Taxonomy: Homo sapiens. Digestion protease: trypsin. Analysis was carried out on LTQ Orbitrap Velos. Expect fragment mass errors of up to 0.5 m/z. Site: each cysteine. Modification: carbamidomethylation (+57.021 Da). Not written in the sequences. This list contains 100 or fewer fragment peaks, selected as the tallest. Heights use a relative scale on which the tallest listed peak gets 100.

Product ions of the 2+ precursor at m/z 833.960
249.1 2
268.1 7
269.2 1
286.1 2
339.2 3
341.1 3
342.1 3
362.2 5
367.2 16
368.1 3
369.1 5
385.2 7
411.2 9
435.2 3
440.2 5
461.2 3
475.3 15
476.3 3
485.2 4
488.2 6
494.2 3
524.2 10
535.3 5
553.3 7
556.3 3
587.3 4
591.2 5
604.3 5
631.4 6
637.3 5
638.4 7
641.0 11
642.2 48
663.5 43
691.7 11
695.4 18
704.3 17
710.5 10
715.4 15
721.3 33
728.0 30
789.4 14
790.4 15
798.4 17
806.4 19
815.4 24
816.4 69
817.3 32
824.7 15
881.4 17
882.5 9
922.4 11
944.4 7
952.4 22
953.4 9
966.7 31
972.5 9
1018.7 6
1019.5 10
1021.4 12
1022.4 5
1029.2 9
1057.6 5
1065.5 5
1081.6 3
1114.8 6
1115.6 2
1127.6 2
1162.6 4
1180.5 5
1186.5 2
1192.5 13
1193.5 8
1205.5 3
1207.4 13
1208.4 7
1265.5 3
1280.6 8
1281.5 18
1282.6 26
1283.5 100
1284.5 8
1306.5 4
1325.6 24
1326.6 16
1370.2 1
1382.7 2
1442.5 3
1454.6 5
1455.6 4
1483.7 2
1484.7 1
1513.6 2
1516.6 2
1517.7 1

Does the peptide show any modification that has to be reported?
Affirmative: a SILAC label on K14.

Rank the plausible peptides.
IVEPYIAWGYPNLK[Label:2H(4)] (near certain)

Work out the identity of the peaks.
342.1: b3 | 411.2: a4 | 475.3: y4 | 476.3: y4 M+1 | 638.4: y5 | 663.5: y11²⁺ | 695.4: y6 | 715.4: b6 | 728.0: y12²⁺ | 824.7: precursor-H2O²⁺ | 881.4: y7 | 882.5: y7 M+1 | 952.4: y8 | 953.4: y8 M+1 | 972.5: b8 | 1065.5: y9 | 1192.5: b10 | 1193.5: b10 M+1 | 1325.6: y11 | 1326.6: y11 M+1

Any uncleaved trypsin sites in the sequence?
Zero.

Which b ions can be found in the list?
b3, b6, b8 and b10.